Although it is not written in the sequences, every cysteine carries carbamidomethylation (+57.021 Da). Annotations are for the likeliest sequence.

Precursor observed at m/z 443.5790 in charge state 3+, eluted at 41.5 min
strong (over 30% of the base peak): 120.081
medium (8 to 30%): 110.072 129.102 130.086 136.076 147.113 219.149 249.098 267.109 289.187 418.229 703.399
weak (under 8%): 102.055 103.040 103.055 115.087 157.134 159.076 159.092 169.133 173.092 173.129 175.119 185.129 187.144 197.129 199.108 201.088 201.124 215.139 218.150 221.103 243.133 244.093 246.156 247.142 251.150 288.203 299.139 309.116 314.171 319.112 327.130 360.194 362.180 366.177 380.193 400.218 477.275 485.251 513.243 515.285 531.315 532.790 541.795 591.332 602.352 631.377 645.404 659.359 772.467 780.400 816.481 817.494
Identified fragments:
y1 147.11
y2 218.15
y3 289.19
y4 418.23
y5 531.32
y6 602.35
y7 703.40
y8 816.48
y9^2+ 477.28
y10^2+ 541.80
y11^2+ 591.33
b2 247.14
b4 513.24
y1-18 129.10
y1-17 130.09
y2-17 201.12
y4-18 400.22
y10-18^2+ 532.79
b7-18 780.40
a2 219.15
a4 485.25
int AI-28 157.13
int TA 173.09
int AI 185.13
int LT-28 187.14
int LT-18 197.13
int EA 201.09
int LT 215.14
int IE 243.13
int EH-18 249.10
int HL 251.15
int EH 267.11
int AIE 314.17
int EHL-18 362.18
int VEH 366.18
int EHL 380.19
imm. E 102.06
imm. H 110.07
imm. F 120.08
Top hit: FVEHLTAIEAAK - 0.99
Modified residues: none
Precursor mass error: +1.2 ppm
Share of listed intensity explained: 79%
Bond coverage: 11 of 11
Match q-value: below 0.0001
Observed mass: 1327.715 Da
Order not fixed by the main ion series: none

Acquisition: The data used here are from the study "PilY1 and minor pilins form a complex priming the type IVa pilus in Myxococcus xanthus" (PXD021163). Sample species: Myxococcus xanthus DK 1622. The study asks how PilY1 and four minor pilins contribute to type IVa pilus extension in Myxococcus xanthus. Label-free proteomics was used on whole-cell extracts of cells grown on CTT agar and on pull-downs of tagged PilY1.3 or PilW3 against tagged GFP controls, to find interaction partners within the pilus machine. The sample: strain: DK1622 derivative. The protease used was trypsin. These spectra were measured on Q Exactive.